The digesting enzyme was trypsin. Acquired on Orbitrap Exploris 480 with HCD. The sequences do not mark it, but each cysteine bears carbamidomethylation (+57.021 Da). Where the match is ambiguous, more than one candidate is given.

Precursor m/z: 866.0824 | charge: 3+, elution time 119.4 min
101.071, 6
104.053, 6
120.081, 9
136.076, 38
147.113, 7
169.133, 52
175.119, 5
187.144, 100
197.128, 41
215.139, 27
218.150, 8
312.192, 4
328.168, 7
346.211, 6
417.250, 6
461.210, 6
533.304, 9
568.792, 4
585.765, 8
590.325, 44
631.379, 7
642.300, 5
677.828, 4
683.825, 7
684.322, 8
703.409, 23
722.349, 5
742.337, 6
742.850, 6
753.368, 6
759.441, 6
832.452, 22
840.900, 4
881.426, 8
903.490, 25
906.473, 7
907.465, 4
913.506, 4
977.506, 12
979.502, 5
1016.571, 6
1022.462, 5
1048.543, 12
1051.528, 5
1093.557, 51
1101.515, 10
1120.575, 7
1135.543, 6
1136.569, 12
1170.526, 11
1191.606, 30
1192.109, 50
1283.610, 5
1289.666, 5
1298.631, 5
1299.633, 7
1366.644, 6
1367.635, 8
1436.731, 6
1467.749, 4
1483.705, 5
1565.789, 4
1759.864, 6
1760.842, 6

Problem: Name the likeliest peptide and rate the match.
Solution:
- AAGFNPEAYTLYSYAAM(ox)QTIAGAAK | confident, 99%

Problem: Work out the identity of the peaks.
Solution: 101.07 is imm(Q); 104.05 is imm(M); 120.08 is imm(F); 136.08 is imm(Y); 147.11 is y1; 218.15 is y2; 346.21 is y4; 417.25 is y5; 461.21 is b5; 631.38 is y7; 722.35 is y14-H2O^2; 759.44 is y8; 906.47 is y9; 913.51 is y10-CH4SO; 977.51 is y10; 1022.46 is b10; 1048.54 is y11; 1135.54 is b11; 1298.63 is b12; 1299.63 is b12 iso1; 1367.64 is b13-H2O

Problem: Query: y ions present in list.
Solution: y1, y2, y4, y5, y7, y8, y9, y10 and y11.

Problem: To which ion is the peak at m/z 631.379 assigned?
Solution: Identity of m/z 631.379: y7 - the last 7 residues (TIAGAAK), charge 1+.